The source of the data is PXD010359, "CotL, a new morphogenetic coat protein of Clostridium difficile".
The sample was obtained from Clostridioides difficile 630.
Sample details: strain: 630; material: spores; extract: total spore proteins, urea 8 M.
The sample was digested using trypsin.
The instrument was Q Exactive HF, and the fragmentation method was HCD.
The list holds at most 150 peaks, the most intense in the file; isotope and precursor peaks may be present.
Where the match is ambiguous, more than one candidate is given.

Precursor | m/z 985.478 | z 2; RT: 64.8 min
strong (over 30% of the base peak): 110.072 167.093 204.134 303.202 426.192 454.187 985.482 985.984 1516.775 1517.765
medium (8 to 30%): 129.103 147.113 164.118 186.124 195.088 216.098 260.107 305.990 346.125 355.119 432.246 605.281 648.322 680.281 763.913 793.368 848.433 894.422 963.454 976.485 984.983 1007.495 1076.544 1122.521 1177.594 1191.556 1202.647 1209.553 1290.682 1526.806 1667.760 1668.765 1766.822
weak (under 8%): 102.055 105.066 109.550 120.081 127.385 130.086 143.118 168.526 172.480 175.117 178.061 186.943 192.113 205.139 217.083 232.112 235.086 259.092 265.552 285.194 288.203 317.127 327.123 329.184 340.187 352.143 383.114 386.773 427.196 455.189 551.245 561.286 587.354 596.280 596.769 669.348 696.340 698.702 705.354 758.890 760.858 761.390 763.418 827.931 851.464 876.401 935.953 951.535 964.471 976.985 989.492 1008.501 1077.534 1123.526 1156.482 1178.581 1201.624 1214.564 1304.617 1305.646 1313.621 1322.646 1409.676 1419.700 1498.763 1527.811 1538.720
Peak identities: 147.113 [y1] | 204.134 [y2] | 303.202 [y3] | 432.246 [y4] | 561.286 [y5] | 648.322 [y6] | 848.433 [y8] | 963.454 [y9] | 1076.544 [y10] | 1177.594 [y11] | 1290.682 [y12] | 1419.700 [y13] | 1516.775 [y14] | 758.890 [y14++] | 935.953 [y17++] | 260.107 [b2] | 317.127 [b3] | 454.187 [b4] | 551.245 [b5] | 680.281 [b6] | 793.368 [b7] | 894.422 [b8] | 1007.495 [b9] | 1122.521 [b10] | 1209.553 [b11] | 605.281 [b11++] | 1322.646 [b12] | 1409.676 [b13] | 1538.720 [b14] | 1667.760 [b15] | 1766.822 [b16] | 129.103 [y1-H2O] | 130.086 [y1-NH3] | 186.124 [y2-H2O] | 285.194 [y3-H2O] | 1498.763 [y14-H2O] | 876.401 [b8-H2O] | 989.492 [b9-H2O] | 1191.556 [b11-H2O] | 596.280 [b11-H2O++] | 1304.617 [b12-H2O] | 696.340 [b13-H2O++] | 760.858 [b14-H2O++] | 232.112 [a2] | 426.192 [a4] | 976.485 [p-H2O++] | 985.482 [p++] | 167.093 [int(GH-CO)] | 195.088 [int(GH)] | 217.083 [int(SE)] | 259.092 [int(EE)] | 340.187 [int(PEL)] | 346.125 [int(SEE)] | 355.119 [int(C(+57.02)GH)] | 669.348 [int(PELTID)] | 102.055 [imm E] | 110.072 [imm H] | 205.139 [y2 13C] | 427.196 [a4 13C] | 455.189 [b4 13C] | 976.985 [p-H2O++ 13C] | 985.984 [p++ 13C] | 1008.501 [b9 13C] | 1123.526 [b10 13C] | 1668.765 [b15 13C]
Peptide call: VC(+57.02)GHPELTIDSLSEEVGK (0.99)
Mods: carbamidomethylation on C2; Calculated mass: 1968.9463 Da; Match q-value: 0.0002